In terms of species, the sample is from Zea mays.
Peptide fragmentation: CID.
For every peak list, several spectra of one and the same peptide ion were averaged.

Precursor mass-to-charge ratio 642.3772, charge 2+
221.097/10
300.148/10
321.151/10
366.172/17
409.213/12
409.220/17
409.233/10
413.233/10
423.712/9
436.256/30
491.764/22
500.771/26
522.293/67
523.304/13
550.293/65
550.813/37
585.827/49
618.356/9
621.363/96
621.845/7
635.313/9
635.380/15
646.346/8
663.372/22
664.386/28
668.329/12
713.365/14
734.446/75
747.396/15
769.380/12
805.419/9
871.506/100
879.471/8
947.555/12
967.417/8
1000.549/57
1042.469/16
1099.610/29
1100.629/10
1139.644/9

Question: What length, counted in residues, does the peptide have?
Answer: A total of 11 residues.

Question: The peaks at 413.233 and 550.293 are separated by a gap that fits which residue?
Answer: gap=137.060; residue=histidine (H); residue mass=137.059

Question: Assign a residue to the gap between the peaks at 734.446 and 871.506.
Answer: The gap comes to 137.060. The residue that fits is histidine (H), residue mass 137.059.

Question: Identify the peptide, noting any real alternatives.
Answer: LAVEHLVLAYR
Match confidence: firm, 99%
Alternative assignments: nothing close

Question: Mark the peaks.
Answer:
mz,ion
871.506,y7
621.363,y5
734.446,y6
522.293,y4
550.293,b5
1000.549,y8
585.827,y10^2
436.256,y7^2
1099.610,y9
500.771,y8^2
491.764,y8-18^2
663.372,b6
366.172,int(VEH)
635.380,a6
523.304,y4+i
409.213,y3
1100.629,y9+i
321.151,y2-17
300.148,int(AVE)
413.233,b4

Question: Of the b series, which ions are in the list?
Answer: b4, b5 and b6.

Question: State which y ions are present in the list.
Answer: y3, y4, y5, y6, y7, y8, y9 and y10.

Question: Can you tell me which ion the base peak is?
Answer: m/z 871.506 is assigned as y7, that is, the last 7 residues (HLVLAYR), charge 1+.

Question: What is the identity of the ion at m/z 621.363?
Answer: At m/z 621.363 the ion is y5, which denotes the last 5 residues (VLAYR), charge 1+.